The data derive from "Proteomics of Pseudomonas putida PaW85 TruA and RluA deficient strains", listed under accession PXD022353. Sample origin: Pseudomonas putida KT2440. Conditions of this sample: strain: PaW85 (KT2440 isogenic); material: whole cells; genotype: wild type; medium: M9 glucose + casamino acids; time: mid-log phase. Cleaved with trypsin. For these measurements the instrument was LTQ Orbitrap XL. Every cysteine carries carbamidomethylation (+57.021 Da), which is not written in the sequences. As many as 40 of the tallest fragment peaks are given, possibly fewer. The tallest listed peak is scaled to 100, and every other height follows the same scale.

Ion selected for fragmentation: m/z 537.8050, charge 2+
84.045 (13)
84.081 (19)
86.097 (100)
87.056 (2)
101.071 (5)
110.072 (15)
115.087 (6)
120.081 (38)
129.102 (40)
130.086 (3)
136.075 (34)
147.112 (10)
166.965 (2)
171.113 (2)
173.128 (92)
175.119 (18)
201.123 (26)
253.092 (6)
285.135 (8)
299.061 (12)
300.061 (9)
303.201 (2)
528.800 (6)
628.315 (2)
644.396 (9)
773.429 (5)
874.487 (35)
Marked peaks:
mz,ion
86.097,imm. L/I
173.128,a2
129.102,y1-H2O
874.487,y8
201.123,b2
84.081,imm. K-NH3
84.045,imm. E-H2O
147.112,y1
644.396,y6
528.800,precursor-H2O++
130.086,y1-NH3
303.201,y3
171.113,internal LG
Peptide call: SLTEEVLGVK, 99%
Theoretical neutral mass: 1073.5968 Da
Precursor error: -1.3 ppm
Explained intensity: 69%
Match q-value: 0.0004
Source protein: Uncharacterized protein (PP_2277, Q88KL3)
Position in protein: 229-238
Species: Pseudomonas putida
Stretches of unproven order: S1-L2, T3-E4, E5-L7, G8-V9